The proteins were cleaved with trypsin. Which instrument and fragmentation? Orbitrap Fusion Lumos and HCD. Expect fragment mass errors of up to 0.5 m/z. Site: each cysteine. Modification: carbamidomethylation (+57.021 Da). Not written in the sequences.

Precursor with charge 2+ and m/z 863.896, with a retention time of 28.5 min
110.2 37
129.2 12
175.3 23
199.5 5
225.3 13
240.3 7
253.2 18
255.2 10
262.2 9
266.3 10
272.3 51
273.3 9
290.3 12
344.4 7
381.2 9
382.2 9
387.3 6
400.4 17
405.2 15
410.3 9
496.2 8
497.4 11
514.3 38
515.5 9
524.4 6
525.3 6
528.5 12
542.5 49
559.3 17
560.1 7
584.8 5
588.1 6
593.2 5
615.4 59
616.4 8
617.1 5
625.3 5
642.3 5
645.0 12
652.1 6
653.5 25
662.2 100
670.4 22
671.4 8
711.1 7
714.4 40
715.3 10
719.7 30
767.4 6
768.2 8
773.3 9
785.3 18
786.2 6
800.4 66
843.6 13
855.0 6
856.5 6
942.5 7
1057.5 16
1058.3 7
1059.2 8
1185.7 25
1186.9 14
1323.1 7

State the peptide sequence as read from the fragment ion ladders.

Precursor neutral mass is 1725.777 Da (m/z 863.896, charge state 2+).

y fragments, read from the C-terminus, starting with one water and one proton (19.018):
y1 175.3: +156.3 = R
y2 272.3: +97.0 = P
y3 400.4: +128.1 = K/Q
y4 528.5: +128.1 = K/Q
y5 615.4: +86.9 = S
y6 714.4: +99.0 = V
y7 843.6: +129.2 = E
y8 942.5: +98.9 = V
y10 1185.7: +243.2 = possibly D + K/Q, or E + N, or G + W, or R + S
Step from the final y ion to the whole peptide (MH+): 541.1 = an unresolved gap

b series, N-terminal end first, starting from the mass of a proton (1.007):
b2 290.3: +289.3 = possibly C(+57.02) + E
b3 405.2: +114.9 = D
b5 670.4: +265.2 = possibly H + K/Q
b6 785.3: +114.9 = D

b 405.2 plus y 1185.7 differs from the neutral mass plus two protons by 136.9 = H
b 670.4 plus y 1185.7 differs from the neutral mass plus two protons by 128.3 = K/Q

Partial sequence: <289.3>DH(K/Q)DVEVS(K/Q)(K/Q)PR.

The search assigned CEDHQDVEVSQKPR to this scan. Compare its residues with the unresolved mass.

C[+57.0215]E weighs 289.073, for the gap of 289.3.
The whole peptide comes to 1725.774 Da, against 1725.777 measured.

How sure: almost certain
Interpreted peaks: 110.2 is H immonium, 175.3 is y1, 255.2 is y2-NH3, 262.2 is a2, 272.3 is y2, 290.3 is b2, 387.3 is b3-H2O, 400.4 is y3, 405.2 is b3, 514.3 is a4, 525.3 is b4-NH3, 528.5 is y4, 615.4 is y5, 616.4 is y5 iso1, 642.3 is a5, 662.2 is y11^2, 670.4 is b5, 671.4 is b5 iso1, 714.4 is y6, 715.3 is y6 iso1, 719.7 is y12^2, 767.4 is b6-H2O, 768.2 is b6-NH3 or b13-H2O^2, 785.3 is b6, 786.2 is b6 iso1, 843.6 is y7, 855.0 is parent-H2O^2, 856.5 is a7, 942.5 is y8, 1185.7 is y10, 1186.9 is y10 iso1